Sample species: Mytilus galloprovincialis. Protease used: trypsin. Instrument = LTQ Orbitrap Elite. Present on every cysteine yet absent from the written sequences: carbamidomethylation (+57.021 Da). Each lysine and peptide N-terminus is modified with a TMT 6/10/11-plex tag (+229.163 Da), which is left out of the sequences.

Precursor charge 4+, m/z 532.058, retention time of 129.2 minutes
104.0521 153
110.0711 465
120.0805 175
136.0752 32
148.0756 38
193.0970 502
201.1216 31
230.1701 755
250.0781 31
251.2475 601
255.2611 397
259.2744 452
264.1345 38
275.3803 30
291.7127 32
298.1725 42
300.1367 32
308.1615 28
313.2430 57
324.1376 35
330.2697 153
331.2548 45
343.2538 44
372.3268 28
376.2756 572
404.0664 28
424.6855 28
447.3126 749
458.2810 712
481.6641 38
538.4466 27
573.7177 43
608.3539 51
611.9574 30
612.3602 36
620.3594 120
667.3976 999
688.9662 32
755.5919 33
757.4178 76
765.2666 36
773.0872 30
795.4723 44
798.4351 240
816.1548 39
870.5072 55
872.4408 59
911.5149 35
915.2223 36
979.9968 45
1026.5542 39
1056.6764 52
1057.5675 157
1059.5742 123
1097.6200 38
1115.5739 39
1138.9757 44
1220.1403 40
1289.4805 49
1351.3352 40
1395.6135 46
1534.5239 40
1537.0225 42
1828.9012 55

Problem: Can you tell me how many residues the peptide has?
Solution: 11 residues.

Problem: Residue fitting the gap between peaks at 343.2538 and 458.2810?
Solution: Taking the difference yields 115.0272, in agreement with aspartate (D), residue mass 115.0269.

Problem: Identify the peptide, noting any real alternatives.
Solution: LDHKFDLM[Oxidation]FQK
ID confidence: 0.99

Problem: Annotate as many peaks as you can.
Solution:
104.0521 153 imm M
110.0711 465 imm H
120.0805 175 imm F
136.0752 32 unassigned
148.0756 38 unassigned
193.0970 502 unassigned
201.1216 31 unassigned
230.1701 755 tag ion
250.0781 31 unassigned
251.2475 601 unassigned
255.2611 397 unassigned
259.2744 452 unassigned
264.1345 38 unassigned
275.3803 30 unassigned
291.7127 32 unassigned
298.1725 42 b3^2+
300.1367 32 unassigned
308.1615 28 unassigned
313.2430 57 unassigned
324.1376 35 unassigned
330.2697 153 unassigned
331.2548 45 unassigned
343.2538 44 b1
372.3268 28 unassigned
376.2756 572 y1
404.0664 28 unassigned
424.6855 28 unassigned
447.3126 749 unassigned
458.2810 712 b2
481.6641 38 unassigned
538.4466 27 unassigned
573.7177 43 unassigned
608.3539 51 unassigned
611.9574 30 unassigned
612.3602 36 unassigned
620.3594 120 int KFD
667.3976 999 unassigned
688.9662 32 unassigned
755.5919 33 unassigned
757.4178 76 y8-NH3^2+
765.2666 36 unassigned
773.0872 30 unassigned
795.4723 44 unassigned
798.4351 240 y4
816.1548 39 unassigned
870.5072 55 unassigned
872.4408 59 unassigned
911.5149 35 y5
915.2223 36 unassigned
979.9968 45 unassigned
1026.5542 39 y6
1056.6764 52 unassigned
1057.5675 157 unassigned
1059.5742 123 unassigned
1097.6200 38 unassigned
1115.5739 39 unassigned
1138.9757 44 unassigned
1220.1403 40 unassigned
1289.4805 49 unassigned
1351.3352 40 unassigned
1395.6135 46 unassigned
1534.5239 40 unassigned
1537.0225 42 unassigned
1828.9012 55 unassigned

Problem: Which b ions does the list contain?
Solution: b1, b2 and b3.

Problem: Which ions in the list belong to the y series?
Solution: y1, y4, y5 and y6.

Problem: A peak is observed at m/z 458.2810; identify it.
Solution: mz=458.2810; ion=b2; description=the first 2 residues (LD), charge 1+